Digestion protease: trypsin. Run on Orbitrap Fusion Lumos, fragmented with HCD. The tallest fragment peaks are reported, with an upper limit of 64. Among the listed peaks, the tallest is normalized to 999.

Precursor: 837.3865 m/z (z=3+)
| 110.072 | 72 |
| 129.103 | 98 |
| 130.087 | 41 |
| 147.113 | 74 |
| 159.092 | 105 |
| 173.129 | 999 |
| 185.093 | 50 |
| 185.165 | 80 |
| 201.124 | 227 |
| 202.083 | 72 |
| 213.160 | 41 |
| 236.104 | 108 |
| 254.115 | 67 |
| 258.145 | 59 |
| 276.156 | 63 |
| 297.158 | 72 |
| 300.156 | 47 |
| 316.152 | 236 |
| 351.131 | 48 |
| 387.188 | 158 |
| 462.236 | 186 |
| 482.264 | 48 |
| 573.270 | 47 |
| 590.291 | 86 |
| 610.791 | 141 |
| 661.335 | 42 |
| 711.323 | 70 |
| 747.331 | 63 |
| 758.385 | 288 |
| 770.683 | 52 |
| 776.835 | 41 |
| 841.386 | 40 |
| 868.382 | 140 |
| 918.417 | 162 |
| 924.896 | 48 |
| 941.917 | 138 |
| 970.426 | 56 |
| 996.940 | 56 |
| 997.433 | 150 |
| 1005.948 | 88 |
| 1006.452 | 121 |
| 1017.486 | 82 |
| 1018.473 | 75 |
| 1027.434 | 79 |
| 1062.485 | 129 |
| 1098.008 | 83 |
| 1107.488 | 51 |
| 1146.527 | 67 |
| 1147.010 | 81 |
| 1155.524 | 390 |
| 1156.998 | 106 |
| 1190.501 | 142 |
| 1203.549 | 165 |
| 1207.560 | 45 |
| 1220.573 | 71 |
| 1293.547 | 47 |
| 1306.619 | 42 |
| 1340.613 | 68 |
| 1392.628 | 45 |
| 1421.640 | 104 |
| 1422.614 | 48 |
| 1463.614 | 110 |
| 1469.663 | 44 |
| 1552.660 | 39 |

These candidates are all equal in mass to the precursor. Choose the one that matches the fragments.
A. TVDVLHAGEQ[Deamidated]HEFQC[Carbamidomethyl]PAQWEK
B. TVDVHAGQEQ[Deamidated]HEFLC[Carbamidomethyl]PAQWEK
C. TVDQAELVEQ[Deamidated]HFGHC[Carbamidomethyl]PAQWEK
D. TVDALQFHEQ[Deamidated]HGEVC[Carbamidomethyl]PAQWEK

Best fit: D
Ion types: b and y; matched: 11 for A, 12 for B, 11 for C and 22 for D.

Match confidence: 95%
Peak assignments:
a2: 173.129
y19^2+: 1155.524
y6: 758.385
b3: 316.152
b2: 201.124
y3: 462.236
y10: 1203.549
y7: 918.417
b4: 387.188
y16-NH3^2+: 997.433
y14^2+: 868.382
y15^2+: 941.917
y17^2+: 1062.485
y16^2+ iso1: 1006.452
Imm-W: 159.092
y1-H2O: 129.103
y16^2+: 1005.948
y4: 590.291
y18^2+: 1098.008
y8: 1017.486
y19-NH3^2+: 1147.010
y1: 147.113
internal PAQ: 297.158
Imm-H: 110.072
y11: 1340.613
y9: 1146.527
b13^2+: 747.331
y2: 276.156
y2-H2O: 258.145
y16-H2O^2+: 996.940
y19^3+: 770.683
b5-H2O: 482.264
internal DAL: 300.156
y4-NH3: 573.270
y12: 1469.663
y5: 661.335
y1-NH3: 130.087